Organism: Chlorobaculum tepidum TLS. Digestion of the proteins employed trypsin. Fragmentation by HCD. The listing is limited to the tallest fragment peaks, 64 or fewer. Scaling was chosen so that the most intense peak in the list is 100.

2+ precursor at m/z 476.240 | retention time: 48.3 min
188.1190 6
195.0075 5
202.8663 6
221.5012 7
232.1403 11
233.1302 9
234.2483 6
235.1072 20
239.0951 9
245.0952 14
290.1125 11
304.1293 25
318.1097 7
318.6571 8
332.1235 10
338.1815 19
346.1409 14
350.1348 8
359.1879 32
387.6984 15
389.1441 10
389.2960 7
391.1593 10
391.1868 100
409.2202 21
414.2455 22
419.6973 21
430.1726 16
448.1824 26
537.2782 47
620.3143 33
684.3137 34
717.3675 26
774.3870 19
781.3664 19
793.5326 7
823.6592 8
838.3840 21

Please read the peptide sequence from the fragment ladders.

The precursor has m/z 476.240 and charge 2+, which gives a neutral mass of 950.465 Da.

y ladder, starting at 19.018 for water plus a proton, read from the C-terminus:
y2 338.1815: +319.1637 = maybe R + Y; order not shown
y3 409.2202: +71.0387 = A
y4 537.2782: +128.0580 = Q
y5 684.3137: +147.0355 = M(+15.99)
y6 781.3664: +97.0527 = P
y7 838.3840: +57.0176 = G
Between the last y ion and the whole peptide (MH+): 113.09 = L/I

So far the sequence reads LGPM[Oxidation]QA[319.1637 Da], with masses in place of the unread parts. Leu and Ile weigh the same, so both are written L.

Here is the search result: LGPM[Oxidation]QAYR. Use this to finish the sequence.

YR accounts for the 319.1637 gap (calc. 319.164).
Total: 950.464 Da calculated, 950.465 Da from the precursor.

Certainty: firm
Labelled peaks: {"y6++": 391.19, "y4": 537.28, "y5": 684.31, "y5-CH4SO": 620.31, "y6-CH4SO++": 359.19, "y6-CH4SO": 717.37, "y7++": 419.70, "y3": 409.22, "y7": 838.38, "internal-AY": 235.11, "y6": 781.37, "y7-CH4SO": 774.39, "y2": 338.18, "internal-GPM[Oxidation]Q": 430.17, "y7-CH4SO++": 387.70, "internal-PM[Oxidation]": 245.10}